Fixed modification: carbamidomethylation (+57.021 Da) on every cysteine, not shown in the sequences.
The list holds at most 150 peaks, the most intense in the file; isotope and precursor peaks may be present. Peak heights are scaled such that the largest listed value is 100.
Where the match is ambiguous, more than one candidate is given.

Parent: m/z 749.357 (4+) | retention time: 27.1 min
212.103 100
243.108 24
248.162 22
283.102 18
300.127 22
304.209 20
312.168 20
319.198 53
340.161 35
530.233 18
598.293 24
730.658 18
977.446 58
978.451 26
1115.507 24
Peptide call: VANGQQPNQPSASNMKEVHWDDEIATK
Confidence: about even, 60%
Could also be: another sequence or form [about even, 40%]
Ion assignments: 243.108 is int(ANG); 248.162 is y2; 319.198 is y3; 340.161 is int(QPN); 598.293 is b6; 977.446 is y8; 978.451 is y8 isotope

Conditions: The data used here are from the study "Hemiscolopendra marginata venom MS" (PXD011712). The sample was sourced from Hemiscolopendra marginata. Whole venom (5 ug) trypsin-digested (ProteoExtract kit), spiked with three E. coli standard proteins; nanoLC (Acclaim PepMap C18, 60 min gradient) on Q Exactive HF, data-dependent top-20 HCD, label-free. Sample details: material: whole venom; treatment: spiked with E. coli protein standards. The proteins had been digested by trypsin.